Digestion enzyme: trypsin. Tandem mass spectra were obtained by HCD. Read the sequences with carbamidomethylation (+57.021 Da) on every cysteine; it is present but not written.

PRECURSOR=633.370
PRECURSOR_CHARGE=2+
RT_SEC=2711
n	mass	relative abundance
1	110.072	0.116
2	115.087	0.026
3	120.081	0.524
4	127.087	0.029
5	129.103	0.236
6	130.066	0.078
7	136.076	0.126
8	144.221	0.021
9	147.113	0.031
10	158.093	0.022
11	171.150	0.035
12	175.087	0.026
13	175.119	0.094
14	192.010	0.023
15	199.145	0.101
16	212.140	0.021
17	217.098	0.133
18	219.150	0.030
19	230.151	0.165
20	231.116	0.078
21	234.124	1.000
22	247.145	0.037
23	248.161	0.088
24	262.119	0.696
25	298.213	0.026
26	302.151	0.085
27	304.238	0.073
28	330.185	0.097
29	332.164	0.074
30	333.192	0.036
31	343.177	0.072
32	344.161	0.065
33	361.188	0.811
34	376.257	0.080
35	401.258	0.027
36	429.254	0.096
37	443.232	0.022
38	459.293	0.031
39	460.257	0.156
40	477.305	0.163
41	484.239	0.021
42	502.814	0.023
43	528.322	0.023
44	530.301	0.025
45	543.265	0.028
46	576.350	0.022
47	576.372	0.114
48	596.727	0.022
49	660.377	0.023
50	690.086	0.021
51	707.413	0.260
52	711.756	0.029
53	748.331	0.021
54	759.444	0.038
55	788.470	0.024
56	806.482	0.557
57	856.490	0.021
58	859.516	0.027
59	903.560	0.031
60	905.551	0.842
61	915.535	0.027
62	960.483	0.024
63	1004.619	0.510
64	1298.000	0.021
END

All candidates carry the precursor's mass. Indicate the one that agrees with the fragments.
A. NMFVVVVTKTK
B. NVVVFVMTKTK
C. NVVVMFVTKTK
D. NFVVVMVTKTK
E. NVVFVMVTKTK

The answer is D, NFVVVMVTKTK. Matches (b and y ions) = 6 for A, 6 for B, 6 for C, 14 for D and 9 for E.

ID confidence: high, 99%
Peak annotations: a2 (234.124), y8 (905.551), b3 (361.188), b2 (262.119), y7 (806.482), imm F (120.081), y9 (1004.619), y6 (707.413), y1-H2O (129.103), y2-H2O (230.151), y4 (477.305), b4 (460.257), y5 (576.372), internal VV (199.145), internal VVM (330.185), internal VVVM (429.254), y2 (248.161), y3 (376.257), internal VM (231.116), internal MVT (332.164), b3-H2O (343.177), b3-NH3 (344.161), internal FV (247.145), a3 (333.192), internal VV-CO (171.150), y1 (147.113), y4-H2O (459.293), internal FV-CO (219.150), internal VVV (298.213), y7-H2O (788.470), y9(2+) (502.814), b4-NH3 (443.232), y10(2+) (576.350)